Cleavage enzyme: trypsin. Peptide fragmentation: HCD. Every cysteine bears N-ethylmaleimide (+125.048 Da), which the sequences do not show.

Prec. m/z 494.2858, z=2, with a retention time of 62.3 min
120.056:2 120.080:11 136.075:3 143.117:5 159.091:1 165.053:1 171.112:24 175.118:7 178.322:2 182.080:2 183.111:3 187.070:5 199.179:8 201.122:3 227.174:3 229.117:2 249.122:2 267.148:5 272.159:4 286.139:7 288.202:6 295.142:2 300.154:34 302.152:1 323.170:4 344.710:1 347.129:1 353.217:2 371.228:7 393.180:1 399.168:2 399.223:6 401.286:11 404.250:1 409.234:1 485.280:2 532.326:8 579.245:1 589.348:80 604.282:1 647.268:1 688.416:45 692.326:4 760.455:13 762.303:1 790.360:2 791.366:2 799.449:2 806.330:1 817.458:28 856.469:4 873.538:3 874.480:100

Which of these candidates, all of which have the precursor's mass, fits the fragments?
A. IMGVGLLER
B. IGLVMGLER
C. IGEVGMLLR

Final answer: C, IGEVGMLLR. Looking at matched b and y ions, we get 3 for A, 5 for B and 13 for C.

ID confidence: secure, 99%
Annotated peaks: y8 874.480, y5 589.348, y6 688.416, b3 300.154, y7 817.458, b2 171.112, y3 401.286, internal LL-CO 199.179, y4 532.326, a4 371.228, internal GEV 286.139, y1 175.118, b4 399.223, y2 288.202, a2 143.117, internal GE 187.070, y8-H2O 856.469, a3 272.159, internal EV-CO 201.122, internal LL 227.174, internal EV 229.117, prec-H2O++ 485.280, y7-H2O 799.449, internal GML 302.152, y6++ 344.710, y7++ 409.234